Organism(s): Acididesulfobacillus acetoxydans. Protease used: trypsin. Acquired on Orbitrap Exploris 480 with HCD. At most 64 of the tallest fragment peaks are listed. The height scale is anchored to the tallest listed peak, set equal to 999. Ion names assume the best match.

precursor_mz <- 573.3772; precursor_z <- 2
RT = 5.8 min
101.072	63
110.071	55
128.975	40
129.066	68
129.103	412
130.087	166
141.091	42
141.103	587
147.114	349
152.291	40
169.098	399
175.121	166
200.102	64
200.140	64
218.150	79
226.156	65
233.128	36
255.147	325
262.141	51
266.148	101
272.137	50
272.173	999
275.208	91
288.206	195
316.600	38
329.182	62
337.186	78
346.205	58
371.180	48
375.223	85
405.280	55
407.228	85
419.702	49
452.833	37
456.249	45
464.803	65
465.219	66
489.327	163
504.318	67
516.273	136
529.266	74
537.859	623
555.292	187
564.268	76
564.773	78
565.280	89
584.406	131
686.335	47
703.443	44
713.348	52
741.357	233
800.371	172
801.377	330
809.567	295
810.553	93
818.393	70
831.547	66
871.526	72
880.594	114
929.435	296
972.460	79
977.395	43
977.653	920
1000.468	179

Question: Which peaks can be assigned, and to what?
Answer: 147.114 y1 +K | 275.208 y2 +K | 584.406 y5 +PIV | 809.567 y7 +PK | 405.280 y7²⁺ | 880.594 y8 +A | 977.653 y9 +P | 489.327 y9²⁺ | 537.859 y10²⁺ +P | 169.098 b2 +AP | 266.148 b3 +P | 337.186 b4 +A | 871.526 b9 | 129.103 y1-H2O | 130.087 y1-NH3 | 141.103 a2 | 226.156 int PK

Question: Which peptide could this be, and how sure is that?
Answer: APPAPKPIVKK (firm)

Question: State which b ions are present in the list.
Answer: b2, b3, b4 and b9.